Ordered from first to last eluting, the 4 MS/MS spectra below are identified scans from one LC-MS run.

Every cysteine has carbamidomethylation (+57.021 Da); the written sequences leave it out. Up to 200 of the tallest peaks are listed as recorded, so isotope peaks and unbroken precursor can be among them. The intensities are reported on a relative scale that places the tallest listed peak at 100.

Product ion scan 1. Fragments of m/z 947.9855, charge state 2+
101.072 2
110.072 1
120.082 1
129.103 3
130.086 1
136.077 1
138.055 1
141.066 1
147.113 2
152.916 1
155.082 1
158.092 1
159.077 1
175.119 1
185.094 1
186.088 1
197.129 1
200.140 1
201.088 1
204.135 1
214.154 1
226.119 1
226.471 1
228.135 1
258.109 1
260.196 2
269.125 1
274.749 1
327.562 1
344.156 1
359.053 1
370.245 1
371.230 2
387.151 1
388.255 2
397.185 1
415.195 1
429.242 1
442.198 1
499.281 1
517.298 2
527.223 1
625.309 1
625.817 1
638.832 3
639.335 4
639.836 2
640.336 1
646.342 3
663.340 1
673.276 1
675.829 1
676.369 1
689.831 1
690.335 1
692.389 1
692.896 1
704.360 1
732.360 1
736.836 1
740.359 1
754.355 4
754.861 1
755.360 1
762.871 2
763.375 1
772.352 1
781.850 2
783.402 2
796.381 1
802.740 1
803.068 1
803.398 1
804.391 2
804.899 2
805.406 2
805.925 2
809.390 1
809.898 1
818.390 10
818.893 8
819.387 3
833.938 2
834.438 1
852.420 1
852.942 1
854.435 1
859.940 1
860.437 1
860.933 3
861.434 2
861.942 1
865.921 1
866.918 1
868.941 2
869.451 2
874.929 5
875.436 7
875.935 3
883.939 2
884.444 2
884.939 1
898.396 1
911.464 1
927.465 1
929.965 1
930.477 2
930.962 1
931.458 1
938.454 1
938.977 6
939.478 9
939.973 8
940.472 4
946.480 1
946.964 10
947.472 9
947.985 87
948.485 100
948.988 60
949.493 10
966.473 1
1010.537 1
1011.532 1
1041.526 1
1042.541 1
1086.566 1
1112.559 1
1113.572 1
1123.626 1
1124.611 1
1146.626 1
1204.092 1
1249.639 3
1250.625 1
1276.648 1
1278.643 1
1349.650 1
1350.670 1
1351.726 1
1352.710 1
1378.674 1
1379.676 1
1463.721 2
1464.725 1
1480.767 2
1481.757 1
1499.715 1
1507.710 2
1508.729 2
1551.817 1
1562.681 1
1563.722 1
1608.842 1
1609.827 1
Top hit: GTQGAEEVLRAHEEQLK (0.99)
Peak identities:
101.072  imm Q
110.072  imm H
129.103  y1-H2O
130.086  y1-NH3
141.066  b2-H2O
147.113  y1
158.092  internal-QG-CO
159.077  b2
186.088  internal-QG
201.088  internal-AE
258.109  internal-EQ
260.196  y2
269.125  b3-H2O
344.156  b4
370.245  y3-H2O
371.230  y3-NH3
387.151  internal-EEQ
388.255  y3
397.185  b5-H2O
415.195  b5
499.281  y4-H2O
517.298  y4
625.309  b12 2+
646.342  y5
673.276  b7
676.369  y11 2+
689.831  b13 2+
690.335  b13 2+ isotope
754.355  b14 2+
754.861  b14 2+ isotope
755.360  b14 2+ 2nd isotope
772.352  b8
783.402  y6
809.390  b15-H2O 2+
809.898  b15-H2O 2+ isotope
818.390  b15 2+
818.893  b15 2+ isotope
819.387  b15 2+ 2nd isotope
854.435  y7
859.940  y15-H2O 2+
860.437  y15-H2O 2+ isotope
865.921  b16-H2O 2+
868.941  y15 2+
874.929  b16 2+
875.436  b16 2+ isotope
875.935  b16 2+ 2nd isotope
938.977  parent-H2O 2+
939.478  parent-NH3 2+
939.973  parent-NH3 2+ isotope
940.472  parent-NH3 2+ 2nd isotope
947.985  parent 2+
948.485  parent 2+ isotope
948.988  parent 2+ 2nd isotope
949.493  parent 2+ 3rd isotope
1010.537  y8
1011.532  y8 isotope
1041.526  b10
1112.559  b11
1113.572  b11 isotope
1123.626  y9
1249.639  b12
1350.670  a13
1351.726  y11
1378.674  b13
1379.676  b13 isotope
1463.721  y12-NH3
1464.725  y12-NH3 isotope
1480.767  y12
1507.710  b14
1551.817  y13
1608.842  y14

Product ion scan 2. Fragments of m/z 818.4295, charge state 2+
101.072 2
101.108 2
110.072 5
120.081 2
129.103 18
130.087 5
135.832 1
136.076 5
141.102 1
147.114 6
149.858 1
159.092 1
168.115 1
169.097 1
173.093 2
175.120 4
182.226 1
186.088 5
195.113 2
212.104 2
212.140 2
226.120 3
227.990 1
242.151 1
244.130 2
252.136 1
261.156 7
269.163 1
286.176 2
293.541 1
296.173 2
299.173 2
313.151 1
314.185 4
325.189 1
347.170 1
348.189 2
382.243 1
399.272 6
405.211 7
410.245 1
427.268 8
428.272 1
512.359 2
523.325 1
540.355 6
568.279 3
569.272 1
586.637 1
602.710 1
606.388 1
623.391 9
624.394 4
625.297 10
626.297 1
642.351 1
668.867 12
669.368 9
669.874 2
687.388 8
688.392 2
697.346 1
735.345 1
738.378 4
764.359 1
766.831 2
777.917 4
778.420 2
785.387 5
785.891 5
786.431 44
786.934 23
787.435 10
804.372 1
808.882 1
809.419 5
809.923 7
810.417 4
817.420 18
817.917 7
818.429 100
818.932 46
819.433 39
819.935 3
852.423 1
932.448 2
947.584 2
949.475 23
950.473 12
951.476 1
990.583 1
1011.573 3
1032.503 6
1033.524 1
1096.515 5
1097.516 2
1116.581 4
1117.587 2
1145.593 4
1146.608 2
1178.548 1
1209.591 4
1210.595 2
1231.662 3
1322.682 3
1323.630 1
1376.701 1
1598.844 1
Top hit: KGQILM(ox)PNIGYGSNK (0.99)
Peak identities:
101.072  imm Q
101.108  a1
129.103  y1-H2O
130.087  y1-NH3
136.076  imm Y
147.114  y1
168.115  b2-H2O
169.097  b2-NH3
186.088  internal-GQ
212.104  internal-PN
242.151  internal-QI
244.130  y2-NH3
261.156  y2
296.173  b3-H2O
299.173  internal-GQI
314.185  b3
325.189  internal-PNI
348.189  y3
399.272  a4
405.211  y4
410.245  b4-NH3
427.268  b4
428.272  b4 isotope
512.359  a5
523.325  b5-NH3
540.355  b5
568.279  y5
623.391  b6-CH4SO
624.394  b6-CH4SO isotope
625.297  y6
626.297  y6 isotope
687.388  b6
688.392  b6 isotope
738.378  y7
786.431  parent-CH4SO 2+
786.934  parent-CH4SO 2+ isotope
787.435  parent-CH4SO 2+ 2nd isotope
809.419  parent-H2O 2+
809.923  parent-NH3 2+
818.429  parent 2+
818.932  parent 2+ isotope
819.433  parent 2+ 2nd isotope
819.935  parent 2+ 3rd isotope
852.423  y8
932.448  y9-NH3
949.475  y9
950.473  y9 isotope
951.476  y9 2nd isotope
1011.573  b9
1096.515  y10
1097.516  y10 isotope
1145.593  y11-CH4SO
1209.591  y11
1210.595  y11 isotope
1231.662  b11
1322.682  y12

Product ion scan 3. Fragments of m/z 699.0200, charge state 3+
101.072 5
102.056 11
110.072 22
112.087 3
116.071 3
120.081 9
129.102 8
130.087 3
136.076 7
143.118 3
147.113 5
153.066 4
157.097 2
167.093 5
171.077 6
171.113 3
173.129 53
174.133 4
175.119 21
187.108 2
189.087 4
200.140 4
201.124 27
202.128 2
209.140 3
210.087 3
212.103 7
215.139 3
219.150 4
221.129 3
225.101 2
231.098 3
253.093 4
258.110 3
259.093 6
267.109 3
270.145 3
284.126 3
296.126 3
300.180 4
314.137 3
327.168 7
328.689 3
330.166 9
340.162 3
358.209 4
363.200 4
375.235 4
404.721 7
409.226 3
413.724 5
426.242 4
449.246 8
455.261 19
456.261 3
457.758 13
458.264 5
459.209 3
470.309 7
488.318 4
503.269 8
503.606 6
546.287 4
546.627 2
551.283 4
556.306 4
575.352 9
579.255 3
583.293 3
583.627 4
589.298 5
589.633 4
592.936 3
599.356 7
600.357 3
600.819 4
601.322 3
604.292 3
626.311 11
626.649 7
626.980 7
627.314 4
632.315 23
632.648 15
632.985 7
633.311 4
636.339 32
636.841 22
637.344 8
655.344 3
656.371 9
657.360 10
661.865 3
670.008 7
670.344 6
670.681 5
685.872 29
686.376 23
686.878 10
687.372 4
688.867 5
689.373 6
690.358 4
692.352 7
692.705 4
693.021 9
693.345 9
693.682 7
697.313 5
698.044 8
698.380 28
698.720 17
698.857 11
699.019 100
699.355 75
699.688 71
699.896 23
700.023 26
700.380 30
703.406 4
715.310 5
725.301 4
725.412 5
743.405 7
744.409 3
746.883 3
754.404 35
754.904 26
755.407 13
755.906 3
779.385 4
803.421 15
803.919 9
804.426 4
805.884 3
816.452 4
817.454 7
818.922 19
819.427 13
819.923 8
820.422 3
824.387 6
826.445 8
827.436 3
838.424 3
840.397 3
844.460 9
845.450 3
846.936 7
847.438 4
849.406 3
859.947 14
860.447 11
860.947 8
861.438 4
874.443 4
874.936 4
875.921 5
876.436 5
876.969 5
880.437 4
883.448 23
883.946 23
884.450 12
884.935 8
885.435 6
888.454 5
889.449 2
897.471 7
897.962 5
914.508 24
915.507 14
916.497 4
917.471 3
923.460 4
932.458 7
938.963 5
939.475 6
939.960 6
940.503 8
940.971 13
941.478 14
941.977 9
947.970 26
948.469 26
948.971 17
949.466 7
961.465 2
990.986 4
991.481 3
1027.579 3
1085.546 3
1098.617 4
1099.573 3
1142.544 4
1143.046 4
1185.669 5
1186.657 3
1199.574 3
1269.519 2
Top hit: SLQ(deam)EEHVAVAQLREEAER (0.99)
Peak identities:
101.072  imm Q
102.056  imm E
110.072  imm H
112.087  imm R-NH3
173.129  a2
174.133  a2 isotope
175.119  y1
201.124  b2
202.128  b2 isotope
330.166  b3
459.209  b4
551.283  y9 2+
589.298  y15 3+
589.633  y15 3+ isotope
600.819  y10 2+
601.322  y10 2+ isotope
632.315  y16 3+
632.648  y16 3+ isotope
632.985  y16 3+ 2nd isotope
636.339  y11 2+
636.841  y11 2+ isotope
637.344  y11 2+ 2nd isotope
670.008  y17 3+
670.344  y17 3+ isotope
670.681  y17 3+ 2nd isotope
685.872  y12 2+
686.376  y12 2+ isotope
686.878  y12 2+ 2nd isotope
693.021  parent-H2O 3+
693.345  parent-NH3 3+
693.682  parent-NH3 3+ isotope
697.313  a6
699.019  parent 3+
699.355  parent 3+ isotope
699.688  parent 3+ 2nd isotope
700.023  parent 3+ 3rd isotope
725.301  b6
754.404  y13 2+
754.904  y13 2+ isotope
755.407  y13 2+ 2nd isotope
755.906  y13 2+ 3rd isotope
818.922  y14 2+
819.427  y14 2+ isotope
819.923  y14 2+ 2nd isotope
820.422  y14 2+ 3rd isotope
824.387  b7
874.443  y15-H2O 2+
883.448  y15 2+
883.946  y15 2+ isotope
884.450  y15 2+ 2nd isotope
938.963  y16-H2O 2+
947.970  y16 2+
948.469  y16 2+ isotope
948.971  y16 2+ 2nd isotope
949.466  y16 2+ 3rd isotope

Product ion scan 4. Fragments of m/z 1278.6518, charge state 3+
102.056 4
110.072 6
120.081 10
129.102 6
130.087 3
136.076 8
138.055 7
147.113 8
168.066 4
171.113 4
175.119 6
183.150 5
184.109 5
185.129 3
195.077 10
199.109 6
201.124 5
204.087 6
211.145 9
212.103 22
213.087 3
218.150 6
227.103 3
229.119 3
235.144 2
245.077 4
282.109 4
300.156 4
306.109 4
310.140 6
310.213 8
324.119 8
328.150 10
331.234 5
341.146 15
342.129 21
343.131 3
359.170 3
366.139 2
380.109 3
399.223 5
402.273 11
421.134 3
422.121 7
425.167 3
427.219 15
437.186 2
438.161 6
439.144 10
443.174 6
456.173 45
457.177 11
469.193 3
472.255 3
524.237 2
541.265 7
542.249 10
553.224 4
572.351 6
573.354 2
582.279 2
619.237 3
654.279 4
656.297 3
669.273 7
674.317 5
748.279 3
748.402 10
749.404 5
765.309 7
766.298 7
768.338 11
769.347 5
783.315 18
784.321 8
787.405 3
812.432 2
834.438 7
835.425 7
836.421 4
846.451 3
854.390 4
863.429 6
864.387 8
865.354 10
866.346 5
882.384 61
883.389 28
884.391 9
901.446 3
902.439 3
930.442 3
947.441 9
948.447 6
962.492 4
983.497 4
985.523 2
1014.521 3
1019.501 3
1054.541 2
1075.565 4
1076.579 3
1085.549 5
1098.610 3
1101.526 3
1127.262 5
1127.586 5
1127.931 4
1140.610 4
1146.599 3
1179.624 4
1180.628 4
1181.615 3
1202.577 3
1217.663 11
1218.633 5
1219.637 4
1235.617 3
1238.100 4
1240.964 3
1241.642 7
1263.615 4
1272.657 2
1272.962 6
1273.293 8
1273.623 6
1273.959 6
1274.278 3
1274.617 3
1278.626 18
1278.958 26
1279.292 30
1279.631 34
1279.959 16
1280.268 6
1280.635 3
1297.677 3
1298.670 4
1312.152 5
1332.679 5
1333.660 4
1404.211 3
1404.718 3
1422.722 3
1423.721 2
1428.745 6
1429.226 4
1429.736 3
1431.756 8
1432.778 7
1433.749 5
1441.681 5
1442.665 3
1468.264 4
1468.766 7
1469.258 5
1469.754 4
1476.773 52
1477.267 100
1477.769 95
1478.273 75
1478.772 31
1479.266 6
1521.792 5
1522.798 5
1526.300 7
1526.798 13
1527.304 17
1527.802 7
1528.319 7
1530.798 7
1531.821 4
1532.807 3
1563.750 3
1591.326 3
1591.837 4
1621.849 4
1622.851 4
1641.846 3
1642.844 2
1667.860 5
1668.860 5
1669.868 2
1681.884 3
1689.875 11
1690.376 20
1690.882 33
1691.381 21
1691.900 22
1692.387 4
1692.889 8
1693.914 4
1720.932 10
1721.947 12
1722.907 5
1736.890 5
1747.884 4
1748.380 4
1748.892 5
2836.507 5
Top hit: NPEDPTEVPGGFLSDLNLASLHVVDAALVDCSVALAK (0.99)
Peak identities:
102.056  imm E
110.072  imm H
120.081  imm F
129.102  y1-H2O
130.087  y1-NH3
147.113  y1
171.113  internal-VA
184.109  a2
185.129  internal-LA
195.077  b2-NH3
199.109  internal-PT
201.124  y2-NH3
212.103  b2
213.087  internal-DP
218.150  y2
227.103  internal-PE
229.119  internal-EV
245.077  internal-ED
310.140  internal-PTE-H2O
324.119  b3-NH3
328.150  internal-PTE
331.234  y3
341.146  b3
342.129  internal-PED
343.131  internal-PED isotope
359.170  internal-PGGF
399.223  internal-ALVD
402.273  y4
427.219  internal-PTEV
438.161  b4-H2O
439.144  b4-NH3
443.174  internal-EDPT
456.173  b4
457.177  b4 isotope
472.255  internal-PGGFL
553.224  b5
654.279  b6
669.273  internal-PEDPTE
748.402  y7
749.404  y7 isotope
765.309  b7-H2O
766.298  b7-NH3
783.315  b7
784.321  b7 isotope
834.438  y16 2+
854.390  a8
863.429  y8
864.387  b8-H2O
865.354  b8-NH3
882.384  b8
883.389  b8 isotope
884.391  b8 2nd isotope
962.492  y9
1075.565  y10
1146.599  y11
1217.663  y12
1272.657  parent-H2O 3+
1272.962  parent-NH3 3+
1273.293  parent-NH3 3+ isotope
1273.623  parent-NH3 3+ 2nd isotope
1273.959  parent-NH3 3+ 3rd isotope
1297.677  y25 2+
1332.679  y13
1431.756  y14
1468.264  y29-NH3 2+
1468.766  y29-NH3 2+ isotope
1469.258  y29-NH3 2+ 2nd isotope
1469.754  y29-NH3 2+ 3rd isotope
1476.773  y29 2+
1477.267  y29 2+ isotope
1477.769  y29 2+ 2nd isotope
1478.273  y29 2+ 3rd isotope
1526.300  y30 2+
1526.798  y30 2+ isotope
1527.304  y30 2+ 2nd isotope
1527.802  y30 2+ 3rd isotope
1530.798  y15
1667.860  y16
1668.860  y16 isotope
1669.868  y16 2nd isotope
1689.875  y33 2+
1690.376  y33 2+ isotope
1690.882  y33 2+ 2nd isotope
1691.381  y33 2+ 3rd isotope

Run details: The origin of the sample is Homo sapiens. Sample conditions: material: cells; extract: HLA class I bound peptides (immunoprecipitation); fraction: SCX fraction 2. Fragmentation type: HCD.